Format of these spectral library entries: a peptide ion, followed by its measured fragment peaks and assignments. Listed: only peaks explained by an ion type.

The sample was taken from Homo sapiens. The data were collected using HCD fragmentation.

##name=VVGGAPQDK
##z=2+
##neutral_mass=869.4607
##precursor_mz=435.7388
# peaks
171.150 72 (a(2))
199.145 36 (b(2))
226.118 1 (int PQ)
256.166 2 (b(3))
285.157 1 (int VGGA)
341.147 2 (int PQD)
386.204 6 (y(8)++)
487.253 10 (y(4))
558.288 1 (y(5))
615.310 4 (y(6))
672.333 100 (y(7))
771.402 9 (y(8))
$$$$
Est. probability: 99%

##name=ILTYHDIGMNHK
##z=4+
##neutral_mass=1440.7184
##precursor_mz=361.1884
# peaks
101.108 2 (imm(K))
104.054 8 (imm(M))
110.072 100 (imm(H))
129.103 18 (y(1)-H2O)
130.087 12 (y(1)-NH3)
136.077 20 (imm(Y))
147.114 16 (y(1))
187.145 19 (int LT-CO)
197.130 14 (int LT-H2O)
199.182 23 (a(2))
201.125 14 (int DI-CO)
215.140 9 (int LT)
224.117 1 (int NH-CO)
227.177 5 (b(2))
229.119 2 (int DI)
252.111 9 (int NH)
253.094 34 (int HD)
266.163 10 (y(2)-H2O)
273.135 7 (int YH-CO)
284.173 17 (y(2))
286.142 2 (int DIG)
301.131 21 (int YH)
381.190 5 (y(3)-NH3)
384.169 5 (int TYH-H2O)
398.219 10 (y(3))
402.180 12 (int TYH)
416.158 13 (int YHD)
423.199 2 (int HDIG)
440.171 2 (int GMNH)
467.224 2 (y(8)-H2O++)
467.718 11 (y(8)-NH3++)
476.230 28 (y(8)++)
512.231 2 (y(4)-NH3)
517.209 13 (int TYHD)
557.762 5 (y(9)++)
558.266 6 (y(9)++ iso1)
569.254 8 (y(5)-NH3)
586.279 25 (y(5))
608.286 6 (y(10)++)
682.344 6 (y(6)-NH3)
699.364 14 (y(6))
796.380 5 (y(7)-H2O)
797.368 9 (y(7)-NH3)
814.391 21 (y(7))
951.449 5 (y(8))
$$$$
Est. probability: 99%